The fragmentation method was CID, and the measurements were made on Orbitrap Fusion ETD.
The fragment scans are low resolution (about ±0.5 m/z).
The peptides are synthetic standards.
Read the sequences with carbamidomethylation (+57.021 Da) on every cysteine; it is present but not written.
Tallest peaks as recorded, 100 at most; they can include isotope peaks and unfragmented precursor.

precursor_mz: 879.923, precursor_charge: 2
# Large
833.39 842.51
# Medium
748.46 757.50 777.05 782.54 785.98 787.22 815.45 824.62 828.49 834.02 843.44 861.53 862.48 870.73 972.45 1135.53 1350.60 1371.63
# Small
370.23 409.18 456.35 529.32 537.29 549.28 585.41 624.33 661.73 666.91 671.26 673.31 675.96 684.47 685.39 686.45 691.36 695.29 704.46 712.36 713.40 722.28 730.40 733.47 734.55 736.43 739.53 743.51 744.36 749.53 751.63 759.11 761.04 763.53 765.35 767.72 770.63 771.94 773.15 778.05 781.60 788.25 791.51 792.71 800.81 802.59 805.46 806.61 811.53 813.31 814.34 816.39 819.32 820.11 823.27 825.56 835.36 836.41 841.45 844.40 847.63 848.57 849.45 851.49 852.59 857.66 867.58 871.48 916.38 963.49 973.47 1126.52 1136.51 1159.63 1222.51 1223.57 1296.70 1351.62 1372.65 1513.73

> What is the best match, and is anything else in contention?
GTTGAPKMVEYSQYGLG
Match probability: 0.99

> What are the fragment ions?
y4 (409.18), y5 (537.29), y6 (624.33), y8 (916.38), y12 (1371.63), b8 (744.36), b9 (843.44), b10 (972.45), b11 (1135.53), b12 (1222.51), b13 (1350.60), b13^2 (675.96), b14 (1513.73), b14^2 (757.50), b15^2 (785.98), b5-H2O (370.23), b14-H2O^2 (748.46), b16-H2O^2 (833.39), a7 (585.41), a9 (815.45), b16^2 or y16-H2O^2 (842.51), parent-H2O^2 (870.73), b9 isotope (844.40), b10 isotope (973.47), b11 isotope (1136.51), b12 isotope (1223.57), b13 isotope (1351.62), y12 isotope (1372.65)